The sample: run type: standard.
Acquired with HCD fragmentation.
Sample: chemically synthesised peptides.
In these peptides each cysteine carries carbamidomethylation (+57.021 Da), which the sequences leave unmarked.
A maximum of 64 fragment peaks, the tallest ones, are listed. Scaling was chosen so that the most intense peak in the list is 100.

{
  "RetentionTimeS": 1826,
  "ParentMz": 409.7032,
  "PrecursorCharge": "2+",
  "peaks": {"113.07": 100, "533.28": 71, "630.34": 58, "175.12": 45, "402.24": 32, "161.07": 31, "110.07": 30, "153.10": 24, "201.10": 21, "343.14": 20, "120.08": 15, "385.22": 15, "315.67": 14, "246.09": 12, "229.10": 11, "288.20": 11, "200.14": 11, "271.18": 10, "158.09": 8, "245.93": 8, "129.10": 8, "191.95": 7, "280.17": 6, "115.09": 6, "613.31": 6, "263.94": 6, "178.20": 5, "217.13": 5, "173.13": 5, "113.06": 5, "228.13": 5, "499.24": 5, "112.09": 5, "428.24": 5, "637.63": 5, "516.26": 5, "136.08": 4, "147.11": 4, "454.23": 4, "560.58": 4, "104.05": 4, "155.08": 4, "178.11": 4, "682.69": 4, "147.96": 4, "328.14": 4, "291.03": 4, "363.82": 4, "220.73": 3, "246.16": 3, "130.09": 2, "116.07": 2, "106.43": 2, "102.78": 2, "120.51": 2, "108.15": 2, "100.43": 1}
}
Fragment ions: 175.12 y1 +R, 288.20 y2 +I, 402.24 y3 +N, 533.28 y4 +M, 630.34 y5 +P, 315.67 y5^2, 158.09 y1-17, 271.18 y2-17, 385.22 y3-17, 516.26 y4-17, 613.31 y5-17, 161.07 a2, 200.14 internal-NI-28, 201.10 internal-MP-28, 228.13 internal-NI, 229.10 internal-MP, 246.09 internal-MN, 343.14 internal-PMN, 104.05 immonium M, 112.09 immonium R-17
Sequences that fit:
1. GMPMNIR	99%
Modified residues: none; Theoretical neutral mass: 817.3939 Da; Mass error: -2.5 ppm; Backbone bonds with an ion: 5 of 6; Measured neutral mass: 817.392 Da; Stretches of unproven order: G1-M2